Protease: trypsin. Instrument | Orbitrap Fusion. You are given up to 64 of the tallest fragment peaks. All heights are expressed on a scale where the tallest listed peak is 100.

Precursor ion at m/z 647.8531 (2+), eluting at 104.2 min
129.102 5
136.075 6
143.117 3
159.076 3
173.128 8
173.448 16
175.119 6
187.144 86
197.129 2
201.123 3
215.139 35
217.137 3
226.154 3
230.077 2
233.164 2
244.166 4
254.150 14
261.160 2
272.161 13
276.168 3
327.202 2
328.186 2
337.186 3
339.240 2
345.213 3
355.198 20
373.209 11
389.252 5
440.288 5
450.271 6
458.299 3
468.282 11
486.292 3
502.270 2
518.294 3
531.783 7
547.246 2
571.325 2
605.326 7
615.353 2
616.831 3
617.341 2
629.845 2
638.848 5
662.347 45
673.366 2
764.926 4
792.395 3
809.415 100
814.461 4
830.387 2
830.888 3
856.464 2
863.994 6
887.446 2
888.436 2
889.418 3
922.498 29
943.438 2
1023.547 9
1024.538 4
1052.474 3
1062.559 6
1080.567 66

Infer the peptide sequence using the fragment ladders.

The neutral mass of the precursor (m/z 647.8531, 2+) is 1293.692 Da.

y series, read from the C-terminus, starting from water plus a proton (19.018):
y1 175.119: +156.101 = R
y2 276.168: +101.049 = T
y3 389.252: +113.084 = L/I
y4 518.294: +129.042 = E
y5 605.326: +87.032 = S
y6 662.347: +57.021 = G
y7 809.415: +147.068 = F
y8 922.498: +113.083 = L/I
y9 1023.547: +101.049 = T
y10 1080.567: +57.020 = G
The whole peptide (MH+) lies 214.13 above the last y ion, matching a gap consistent with L/I + T

b series, reading in from the N-terminus, initial value a proton (1.007):
b2 215.139: +214.132 = a gap consistent with L/I + T
b3 272.161: +57.022 = G
b4 373.209: +101.048 = T
b5 486.292: +113.083 = L/I

These singly charged ions give only part of the sequence: [gap 214.132]GTLFGSELTR. L is written for L/I.

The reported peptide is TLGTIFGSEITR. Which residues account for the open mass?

TL weighs 214.132, for the gap of 214.132.
Peptide mass: 1293.693 Da (calculated).

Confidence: 0.99
Fragment matches: internal GT = 159.076; y1 = 175.119; a2 = 187.144; b2-H2O = 197.129; b2 = 215.139; internal IF-CO = 233.164; a3 = 244.166; b3-H2O = 254.150; internal IF = 261.160; b3 = 272.161; y2 = 276.168; a4 = 345.213; b4-H2O = 355.198; b4 = 373.209; y3 = 389.252; a5 = 458.299; b5-H2O = 468.282; b5 = 486.292; y4 = 518.294; y10-H2O²⁺ = 531.783; y5 = 605.326; b6-H2O = 615.353; parent-H2O²⁺ = 638.848; y6 = 662.347; y7-NH3 = 792.395; y7 = 809.415; y8 = 922.498; y9 = 1023.547; y10-H2O = 1062.559; y10 = 1080.567